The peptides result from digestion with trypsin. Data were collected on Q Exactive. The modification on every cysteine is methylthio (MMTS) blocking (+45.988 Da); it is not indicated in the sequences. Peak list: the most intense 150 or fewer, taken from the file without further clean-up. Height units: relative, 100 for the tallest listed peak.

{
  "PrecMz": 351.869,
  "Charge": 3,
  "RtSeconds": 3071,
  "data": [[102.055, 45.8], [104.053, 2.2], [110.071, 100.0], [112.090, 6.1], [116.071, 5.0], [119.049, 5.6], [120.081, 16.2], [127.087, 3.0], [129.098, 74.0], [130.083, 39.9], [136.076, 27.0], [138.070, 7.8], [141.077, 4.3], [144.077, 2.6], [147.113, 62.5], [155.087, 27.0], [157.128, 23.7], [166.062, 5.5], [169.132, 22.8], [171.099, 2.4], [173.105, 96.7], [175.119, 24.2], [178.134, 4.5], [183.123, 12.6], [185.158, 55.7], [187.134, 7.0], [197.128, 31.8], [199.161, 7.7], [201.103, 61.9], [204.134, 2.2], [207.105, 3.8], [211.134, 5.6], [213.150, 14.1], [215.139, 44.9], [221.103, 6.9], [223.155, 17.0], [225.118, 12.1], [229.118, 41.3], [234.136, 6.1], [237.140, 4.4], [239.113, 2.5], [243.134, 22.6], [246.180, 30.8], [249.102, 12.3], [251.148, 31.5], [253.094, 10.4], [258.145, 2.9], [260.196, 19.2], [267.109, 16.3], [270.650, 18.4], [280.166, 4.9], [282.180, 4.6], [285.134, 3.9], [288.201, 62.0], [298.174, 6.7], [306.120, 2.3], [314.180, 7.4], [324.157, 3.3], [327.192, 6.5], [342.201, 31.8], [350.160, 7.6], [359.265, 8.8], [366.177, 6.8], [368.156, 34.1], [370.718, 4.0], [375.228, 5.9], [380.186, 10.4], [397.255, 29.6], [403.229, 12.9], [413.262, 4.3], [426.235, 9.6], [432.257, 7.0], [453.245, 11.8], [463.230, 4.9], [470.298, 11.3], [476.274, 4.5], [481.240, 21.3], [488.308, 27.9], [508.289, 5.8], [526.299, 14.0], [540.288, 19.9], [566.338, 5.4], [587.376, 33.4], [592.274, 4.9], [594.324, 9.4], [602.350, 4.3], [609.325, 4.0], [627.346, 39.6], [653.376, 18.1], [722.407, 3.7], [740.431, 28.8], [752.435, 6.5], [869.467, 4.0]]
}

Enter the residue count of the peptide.
Peptide length = 9 residues.

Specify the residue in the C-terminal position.
Residue: lysine (K).

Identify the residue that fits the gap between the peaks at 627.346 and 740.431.
Measured gap 113.085 versus residue mass 113.084: a match to leucine or isoleucine (L/I).

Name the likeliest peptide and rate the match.
IAELTEHLK
Probability: 99%
Also possible: none

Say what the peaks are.
  102.055 imm. E
  110.071 imm. H
  147.113 y1+
  260.196 y2+
  314.180 y5++
  370.718 y6++
  397.255 y3+
  426.235 y7-H2O++
  508.289 y4-H2O+
  526.299 y4+
  627.346 y5+
  740.431 y6+
  869.467 y7+

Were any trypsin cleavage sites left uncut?
None were missed.